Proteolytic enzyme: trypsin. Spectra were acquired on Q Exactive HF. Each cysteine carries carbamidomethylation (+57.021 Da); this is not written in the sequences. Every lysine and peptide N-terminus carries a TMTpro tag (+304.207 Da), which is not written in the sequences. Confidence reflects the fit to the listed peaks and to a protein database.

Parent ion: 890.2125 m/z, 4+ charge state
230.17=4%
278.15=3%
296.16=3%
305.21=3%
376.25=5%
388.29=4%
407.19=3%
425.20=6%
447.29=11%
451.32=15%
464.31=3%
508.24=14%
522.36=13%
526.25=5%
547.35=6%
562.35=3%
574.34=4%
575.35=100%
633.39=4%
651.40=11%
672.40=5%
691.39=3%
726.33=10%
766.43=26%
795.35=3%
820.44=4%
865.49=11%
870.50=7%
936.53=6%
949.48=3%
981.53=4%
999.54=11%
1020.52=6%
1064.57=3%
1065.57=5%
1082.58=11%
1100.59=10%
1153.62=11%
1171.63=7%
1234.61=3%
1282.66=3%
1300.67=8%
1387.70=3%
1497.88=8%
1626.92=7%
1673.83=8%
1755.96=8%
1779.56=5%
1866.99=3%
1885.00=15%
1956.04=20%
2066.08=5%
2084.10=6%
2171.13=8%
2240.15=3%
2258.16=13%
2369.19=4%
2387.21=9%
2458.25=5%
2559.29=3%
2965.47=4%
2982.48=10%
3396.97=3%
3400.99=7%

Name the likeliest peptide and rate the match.
1) AAQPPTETAESSQAEEEKEAVDEAK (99%)

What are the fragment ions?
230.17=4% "?"
278.15=3% "internal PPT-H2O"
296.16=3% "internal PPT"
305.21=3% "cleaved tag"
376.25=5% "b1"
388.29=4% "?"
407.19=3% "?"
425.20=6% "internal PPTE"
447.29=11% "b2"
451.32=15% "y1"
464.31=3% "?"
508.24=14% "?"
522.36=13% "y2"
526.25=5% "internal PPTET"
547.35=6% "a3"
562.35=3% "internal EK"
574.34=4% "?"
575.35=100% "b3"
633.39=4% "y3-H2O"
651.40=11% "y3"
672.40=5% "b4"
691.39=3% "internal EEK"
726.33=10% "?"
766.43=26% "y4"
795.35=3% "?"
820.44=4% "internal EEEK"
865.49=11% "y5"
870.50=7% "b6"
936.53=6% "y6"
949.48=3% "?"
981.53=4% "b7-H2O"
999.54=11% "b7"
1020.52=6% "?"
1064.57=3% "?"
1065.57=5% "y7"
1082.58=11% "b8-H2O"
1100.59=10% "b8"
1153.62=11% "b9-H2O"
1171.63=7% "b9"
1234.61=3% "?"
1282.66=3% "b10-H2O"
1300.67=8% "b10"
1387.70=3% "b11"
1497.88=8% "y8"
1626.92=7% "y9"
1673.83=8% "b14"
1755.96=8% "y10"
1779.56=5% "?"
1866.99=3% "y11-H2O"
1885.00=15% "y11"
1956.04=20% "y12"
2066.08=5% "y13-H2O"
2084.10=6% "y13"
2171.13=8% "y14"
2240.15=3% "y15-H2O"
2258.16=13% "y15"
2369.19=4% "y16-H2O"
2387.21=9% "y16"
2458.25=5% "y17"
2559.29=3% "y18"
2965.47=4% "y22-H2O"
2982.48=10% "?"
3396.97=3% "?"
3400.99=7% "?"

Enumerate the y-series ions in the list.
y1, y2, y3, y4, y5, y6, y7, y8, y9, y10, y11, y12, y13, y14, y15, y16, y17 and y18.

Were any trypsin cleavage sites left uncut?
The enzyme failed to cut after K18, giving a count of 1.